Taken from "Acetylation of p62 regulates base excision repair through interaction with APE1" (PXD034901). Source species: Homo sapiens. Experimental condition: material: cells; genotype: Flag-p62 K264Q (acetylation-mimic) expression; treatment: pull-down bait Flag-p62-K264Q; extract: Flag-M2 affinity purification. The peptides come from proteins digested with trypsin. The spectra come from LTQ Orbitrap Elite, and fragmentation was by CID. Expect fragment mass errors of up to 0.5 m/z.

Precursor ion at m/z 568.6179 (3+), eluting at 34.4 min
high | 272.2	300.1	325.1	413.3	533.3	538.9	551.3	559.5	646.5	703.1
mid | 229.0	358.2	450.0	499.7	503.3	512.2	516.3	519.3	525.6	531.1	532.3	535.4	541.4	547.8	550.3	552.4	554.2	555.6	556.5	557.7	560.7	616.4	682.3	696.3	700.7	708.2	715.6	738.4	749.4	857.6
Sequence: [+27.9949]-EAALYPHLPPEADPR, 40%
Observed mass: 1702.832 Da
Peak assignments:
m/z 229.0: b2+
m/z 272.2: y2+
m/z 300.1: b3+
m/z 413.3: b4+
m/z 516.3: y9++ or y14+++
m/z 550.3: b10-H2O++
m/z 559.5: b10++
m/z 646.5: y11++
m/z 703.1: y12++
m/z 738.4: y13++